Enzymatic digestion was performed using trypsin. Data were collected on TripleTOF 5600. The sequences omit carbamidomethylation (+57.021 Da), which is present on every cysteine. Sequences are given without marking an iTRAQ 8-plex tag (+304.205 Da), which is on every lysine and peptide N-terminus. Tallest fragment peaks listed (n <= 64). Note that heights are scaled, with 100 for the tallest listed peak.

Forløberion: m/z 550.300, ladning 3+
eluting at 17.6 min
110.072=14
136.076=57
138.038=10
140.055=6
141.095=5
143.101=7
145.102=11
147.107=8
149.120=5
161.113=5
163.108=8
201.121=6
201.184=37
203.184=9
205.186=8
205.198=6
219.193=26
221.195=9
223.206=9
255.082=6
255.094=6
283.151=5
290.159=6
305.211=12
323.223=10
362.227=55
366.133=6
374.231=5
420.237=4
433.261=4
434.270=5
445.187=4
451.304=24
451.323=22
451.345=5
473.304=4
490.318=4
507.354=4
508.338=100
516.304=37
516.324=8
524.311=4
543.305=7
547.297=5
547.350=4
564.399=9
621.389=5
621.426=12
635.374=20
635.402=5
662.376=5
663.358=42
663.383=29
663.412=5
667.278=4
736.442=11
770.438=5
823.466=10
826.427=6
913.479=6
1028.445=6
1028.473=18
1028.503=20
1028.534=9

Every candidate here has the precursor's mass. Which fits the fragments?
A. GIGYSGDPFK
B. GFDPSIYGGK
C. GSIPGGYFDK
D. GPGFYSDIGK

D. Compare the matched b and y ions: 2 for A, 3 for B, 2 for C and 11 for D.

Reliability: 99%
What each peak is:
| m/z | ion |
|---|---|
| 136.08 | imm Y |
| 305.21 | intact tag |
| 362.23 | b(1)+ |
| 366.13 | int YSD |
| 451.32 | y(1)+ |
| 508.34 | y(2)+ |
| 516.30 | b(3)+ |
| 621.43 | y(3)+ |
| 635.37 | a(4)+ |
| 663.38 | b(4)+ |
| 667.28 | int PGFYSD |
| 736.44 | y(4)+ |
| 823.47 | y(5)+ |
| 826.43 | b(5)+ |
| 913.48 | b(6)+ |
| 1028.50 | b(7)+ |